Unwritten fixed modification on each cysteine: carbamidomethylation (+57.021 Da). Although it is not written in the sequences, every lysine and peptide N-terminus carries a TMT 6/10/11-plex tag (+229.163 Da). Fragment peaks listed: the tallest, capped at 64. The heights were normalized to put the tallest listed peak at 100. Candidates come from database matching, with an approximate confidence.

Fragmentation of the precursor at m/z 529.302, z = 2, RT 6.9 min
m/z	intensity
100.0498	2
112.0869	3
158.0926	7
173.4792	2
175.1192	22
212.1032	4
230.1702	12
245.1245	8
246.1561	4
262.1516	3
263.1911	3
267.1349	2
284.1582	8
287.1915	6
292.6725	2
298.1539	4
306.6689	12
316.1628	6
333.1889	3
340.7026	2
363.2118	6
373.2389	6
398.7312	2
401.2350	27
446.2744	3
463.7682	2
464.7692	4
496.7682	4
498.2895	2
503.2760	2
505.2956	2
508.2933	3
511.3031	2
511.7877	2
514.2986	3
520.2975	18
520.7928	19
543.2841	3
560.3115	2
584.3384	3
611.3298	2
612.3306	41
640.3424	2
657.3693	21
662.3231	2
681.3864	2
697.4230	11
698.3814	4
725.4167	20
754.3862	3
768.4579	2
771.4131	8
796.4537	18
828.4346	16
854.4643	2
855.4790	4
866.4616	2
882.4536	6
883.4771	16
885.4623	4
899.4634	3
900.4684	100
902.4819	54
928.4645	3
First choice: GNPNIASR
Confidence in the match: 99%
Runners-up: n/a
Modifications: only the fixed ones; Formula: C41[13C]4H77N14[15N]O14; Explained intensity: 52%; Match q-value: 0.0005; Precursor neutral mass: 1056.589 Da; Stretches of unproven order: none
Fragment assignments:
100.0498	2	n/a
112.0869	3	immonium R-NH3
158.0926	7	y1-NH3
173.4792	2	n/a
175.1192	22	y1
212.1032	4	internal NP
230.1702	12	cleaved tag
245.1245	8	y2-NH3
246.1561	4	n/a
262.1516	3	y2
263.1911	3	n/a
267.1349	2	n/a
284.1582	8	n/a
287.1915	6	b1
292.6725	2	n/a
298.1539	4	n/a
306.6689	12	n/a
316.1628	6	y3-NH3
333.1889	3	y3
340.7026	2	n/a
363.2118	6	n/a
373.2389	6	a2
398.7312	2	n/a
401.2350	27	b2
446.2744	3	y4
463.7682	2	n/a
464.7692	4	n/a
496.7682	4	n/a
498.2895	2	b3
503.2760	2	n/a
505.2956	2	n/a
508.2933	3	n/a
511.3031	2	n/a
511.7877	2	n/a
514.2986	3	n/a
520.2975	18	precursor-H2O 2+
520.7928	19	precursor-NH3 2+
543.2841	3	y5-NH3
560.3115	2	y5
584.3384	3	a4
611.3298	2	n/a
612.3306	41	b4
640.3424	2	y6-NH3
657.3693	21	y6
662.3231	2	n/a
681.3864	2	n/a
697.4230	11	a5
698.3814	4	n/a
725.4167	20	b5
754.3862	3	y7-NH3
768.4579	2	a6
771.4131	8	y7
796.4537	18	b6
828.4346	16	n/a
854.4643	2	n/a
855.4790	4	n/a
866.4616	2	b7-NH3
882.4536	6	n/a
883.4771	16	b7
885.4623	4	n/a
899.4634	3	n/a
900.4684	100	n/a
902.4819	54	n/a
928.4645	3	n/a

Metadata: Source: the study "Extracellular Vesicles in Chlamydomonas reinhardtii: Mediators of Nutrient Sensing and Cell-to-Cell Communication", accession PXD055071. Sample organism: Chlamydomonas reinhardtii. Protease: trypsin. Note that the data were acquired on Orbitrap Fusion with HCD fragmentation.